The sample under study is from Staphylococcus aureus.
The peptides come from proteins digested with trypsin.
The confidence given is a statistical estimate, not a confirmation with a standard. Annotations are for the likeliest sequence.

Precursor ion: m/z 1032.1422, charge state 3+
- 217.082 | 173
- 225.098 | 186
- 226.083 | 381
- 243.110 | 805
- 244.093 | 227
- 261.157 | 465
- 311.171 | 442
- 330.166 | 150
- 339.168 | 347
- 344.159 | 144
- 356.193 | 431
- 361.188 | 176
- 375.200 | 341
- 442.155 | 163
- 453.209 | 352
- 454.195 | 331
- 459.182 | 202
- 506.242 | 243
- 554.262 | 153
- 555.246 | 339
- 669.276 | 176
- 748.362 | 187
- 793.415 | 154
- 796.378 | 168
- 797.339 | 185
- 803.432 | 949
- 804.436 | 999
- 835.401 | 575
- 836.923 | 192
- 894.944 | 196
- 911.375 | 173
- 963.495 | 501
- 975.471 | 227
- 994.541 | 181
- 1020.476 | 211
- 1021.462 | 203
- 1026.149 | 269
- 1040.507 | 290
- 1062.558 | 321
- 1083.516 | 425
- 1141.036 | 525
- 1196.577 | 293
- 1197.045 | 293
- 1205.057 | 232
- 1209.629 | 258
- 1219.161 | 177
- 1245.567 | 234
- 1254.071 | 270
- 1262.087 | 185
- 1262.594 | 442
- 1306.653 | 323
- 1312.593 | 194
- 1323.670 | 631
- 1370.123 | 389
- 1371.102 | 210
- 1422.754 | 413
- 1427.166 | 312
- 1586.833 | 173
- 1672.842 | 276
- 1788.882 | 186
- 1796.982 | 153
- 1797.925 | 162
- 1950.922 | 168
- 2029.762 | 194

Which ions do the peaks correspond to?
- y2 +NK, 261.157
- y3 +N, 375.200
- y4 +M, 506.242
- y6 +EL, 748.362
- y7 +S, 835.401
- y8 +K, 963.495
- y9 +V, 1062.558
- y10 +F, 1209.629
- y11 +N, 1323.670
- y12 +V, 1422.754
- y13++ +Y, 793.415
- y14 +S, 1672.842
- y14++, 836.923
- y16++ +YN, 975.471
- y18++ +SE, 1083.516
- y19++ +D, 1141.036
- y20++ +Q, 1205.057
- y21++ +N, 1262.087
- y22++ +T, 1312.593
- y23++ +D, 1370.123
- b2 +QN, 243.110
- b3 +I, 356.193
- y11-NH3, 1306.653
- b2-H2O, 225.098
- b2-NH3, 226.083
- b3-NH3, 339.168
- b4-H2O, 453.209
- b4-NH3, 454.195
- b5-H2O, 554.262
- b5-NH3, 555.246
- b6-NH3, 669.276
- b7-NH3, 797.339
- b8-H2O, 911.375
- precursor-H2O+++, 1026.149
- int. DT, 217.082
- int. QD, 244.093
- int. IDT, 330.166
- int. TNQ, 344.159
- int. VNF, 361.188
- int. DTNQ, 459.182
- y21++ 13C, 1262.594

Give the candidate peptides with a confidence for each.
{"QNIDTNQDSEYNSYVNFVKSELMNNK": 0.99}

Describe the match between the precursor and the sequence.
By calculation the m/z is 1032.1401, which means an error of +2.0 ppm.

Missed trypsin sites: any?
The count is 1, after K19.

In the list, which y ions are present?
y2, y3, y4, y6, y7, y8, y9, y10, y11, y12, y13, y14, y16, y18, y19, y20, y21, y22 and y23.